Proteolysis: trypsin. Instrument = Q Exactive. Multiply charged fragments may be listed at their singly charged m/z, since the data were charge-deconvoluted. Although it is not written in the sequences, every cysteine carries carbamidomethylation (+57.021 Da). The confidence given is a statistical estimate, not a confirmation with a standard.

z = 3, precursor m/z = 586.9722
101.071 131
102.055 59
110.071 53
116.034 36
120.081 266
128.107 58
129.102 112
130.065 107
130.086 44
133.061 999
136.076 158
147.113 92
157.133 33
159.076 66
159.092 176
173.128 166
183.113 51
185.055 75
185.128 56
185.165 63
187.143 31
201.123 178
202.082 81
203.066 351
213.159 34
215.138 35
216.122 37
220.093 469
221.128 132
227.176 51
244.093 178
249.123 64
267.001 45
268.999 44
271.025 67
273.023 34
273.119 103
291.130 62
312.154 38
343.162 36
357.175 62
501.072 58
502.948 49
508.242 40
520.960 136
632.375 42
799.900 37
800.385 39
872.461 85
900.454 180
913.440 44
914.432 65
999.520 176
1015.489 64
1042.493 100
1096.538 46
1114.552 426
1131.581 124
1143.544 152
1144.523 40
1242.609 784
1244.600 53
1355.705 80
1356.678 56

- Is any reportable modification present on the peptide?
  No, none.

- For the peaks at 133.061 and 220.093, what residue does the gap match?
  The match is serine (S): gap 87.032, residue mass 87.032.

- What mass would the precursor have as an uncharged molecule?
  Subtract 1.00728 from the m/z and multiply the result by 3: 1757.895 Da.

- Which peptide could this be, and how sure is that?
  1. VTELRDWVDQILASN (confident)

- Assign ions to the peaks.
  101.07	imm(Q)
102.06	imm(E)
116.03	y1-17
133.06	y1
157.13	internal LA-28
159.08	internal AS
159.09	imm(W)
173.13	a2
183.11	b2-18
185.13	internal LA
201.12	b2
202.08	y2-18
203.07	y2-17
220.09	y2
227.18	internal IL
244.09	internal DQ
273.12	y3-18
291.13	y3
312.15	b3-18
343.16	internal VDQ
357.18	internal DQI
872.46	a7
900.45	b7
999.52	b8
1096.54	b9-18
1114.55	b9
1242.61	b10
1355.71	b11

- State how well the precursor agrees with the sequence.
  The computed m/z is 586.9722; the error is therefore 0.0 ppm.